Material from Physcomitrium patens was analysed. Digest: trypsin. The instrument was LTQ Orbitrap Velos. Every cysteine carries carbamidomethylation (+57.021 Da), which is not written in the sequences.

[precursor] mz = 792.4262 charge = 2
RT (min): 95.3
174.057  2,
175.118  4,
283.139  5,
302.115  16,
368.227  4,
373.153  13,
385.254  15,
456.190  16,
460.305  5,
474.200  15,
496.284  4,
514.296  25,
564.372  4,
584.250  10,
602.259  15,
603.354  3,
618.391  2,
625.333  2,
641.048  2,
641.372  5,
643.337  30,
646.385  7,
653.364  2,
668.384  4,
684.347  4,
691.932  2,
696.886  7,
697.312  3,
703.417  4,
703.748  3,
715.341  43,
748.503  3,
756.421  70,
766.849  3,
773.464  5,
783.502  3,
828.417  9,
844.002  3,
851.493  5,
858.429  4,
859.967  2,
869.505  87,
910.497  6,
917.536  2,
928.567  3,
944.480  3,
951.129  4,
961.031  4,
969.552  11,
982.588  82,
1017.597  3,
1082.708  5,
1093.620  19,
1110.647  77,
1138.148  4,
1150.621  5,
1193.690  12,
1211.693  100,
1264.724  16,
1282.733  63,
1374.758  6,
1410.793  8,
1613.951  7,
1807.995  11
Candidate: (+42.01)-MQATQLLLEEPIR (high)
Modifications: acetylation on the N-terminus
Precursor mass error: -0.7 ppm
Intensity explained: 83%
Backbone bonds with an ion: 11 of 12
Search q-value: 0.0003
Order not shown by the fragments: P11-I12
Ion assignments:
* 174.057 = b1
* 175.118 = y1
* 302.115 = b2
* 368.227 = y3-NH3
* 373.153 = b3
* 385.254 = y3
* 456.190 = b4-H2O
* 474.200 = b4
* 496.284 = y4-H2O
* 514.296 = y4
* 584.250 = b5-H2O
* 602.259 = b5
* 625.333 = y5-H2O
* 643.337 = y5
* 696.886 = y12-H2O^2
* 715.341 = b6
* 756.421 = y6
* 828.417 = b7
* 851.493 = y7-H2O
* 869.505 = y7
* 982.588 = y8
* 1093.620 = y9-NH3
* 1110.647 = y9
* 1193.690 = y10-H2O
* 1211.693 = y10
* 1264.724 = y11-H2O
* 1282.733 = y11
* 1410.793 = y12